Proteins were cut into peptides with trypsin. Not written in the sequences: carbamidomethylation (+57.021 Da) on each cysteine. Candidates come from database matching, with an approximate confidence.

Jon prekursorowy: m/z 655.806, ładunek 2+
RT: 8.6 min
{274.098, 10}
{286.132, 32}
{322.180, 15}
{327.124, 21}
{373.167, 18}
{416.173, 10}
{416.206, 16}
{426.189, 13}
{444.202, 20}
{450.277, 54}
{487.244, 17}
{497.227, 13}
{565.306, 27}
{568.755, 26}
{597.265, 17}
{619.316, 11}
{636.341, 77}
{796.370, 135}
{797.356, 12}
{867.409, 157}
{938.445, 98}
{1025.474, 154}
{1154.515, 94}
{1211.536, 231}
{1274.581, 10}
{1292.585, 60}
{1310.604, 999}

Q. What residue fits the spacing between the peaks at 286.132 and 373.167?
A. Between the peaks lies a gap of 87.035, matching serine (S), for which the residue mass is 87.032.

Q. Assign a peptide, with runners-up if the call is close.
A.
1. VGESAACADKFR 0.99

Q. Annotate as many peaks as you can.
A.
mz,ion
322.180,y2
450.277,y3
565.306,y4
636.341,y5
796.370,y6
867.409,y7
938.445,y8
1025.474,y9
1154.515,y10
1211.536,y11
286.132,b3
373.167,b4
444.202,b5
568.755,b11^2
619.316,y5-17
597.265,y11-18^2
426.189,b5-18
497.227,b6-18
1310.604,parent

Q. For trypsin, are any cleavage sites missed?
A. Missed cleavages: 1; C-terminal to K10.